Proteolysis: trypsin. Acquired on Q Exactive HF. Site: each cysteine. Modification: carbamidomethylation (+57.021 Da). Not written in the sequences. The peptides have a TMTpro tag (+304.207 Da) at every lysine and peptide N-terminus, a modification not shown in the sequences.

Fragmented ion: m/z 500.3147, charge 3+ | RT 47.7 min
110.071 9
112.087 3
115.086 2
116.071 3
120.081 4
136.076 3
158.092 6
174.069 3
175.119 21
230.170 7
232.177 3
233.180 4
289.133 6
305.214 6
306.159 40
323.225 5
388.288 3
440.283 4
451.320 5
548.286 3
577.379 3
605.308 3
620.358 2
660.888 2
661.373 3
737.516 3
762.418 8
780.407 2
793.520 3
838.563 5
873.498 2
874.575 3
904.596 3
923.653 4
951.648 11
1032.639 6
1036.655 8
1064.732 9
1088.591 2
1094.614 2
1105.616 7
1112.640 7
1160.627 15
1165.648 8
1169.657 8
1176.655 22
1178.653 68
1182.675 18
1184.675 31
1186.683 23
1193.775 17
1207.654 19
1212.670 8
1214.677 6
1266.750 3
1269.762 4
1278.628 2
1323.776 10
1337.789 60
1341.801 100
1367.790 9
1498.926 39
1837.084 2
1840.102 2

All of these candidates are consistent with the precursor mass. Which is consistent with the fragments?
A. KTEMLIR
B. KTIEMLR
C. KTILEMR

Option C.

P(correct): 0.99
Identified fragments: imm R-NH3 = 112.087, y1-NH3+ = 158.092, y1+ = 175.119, y2-NH3+ = 289.133, tag ion = 305.214, y2+ = 306.159, y4+ = 548.286, y5+ = 661.373, b1+ = 737.516, y6+ = 762.418, b2+ = 838.563, a3+ = 923.653, b3+ = 951.648, b4+ = 1064.732, b5+ = 1193.775, precursor+ = 1498.926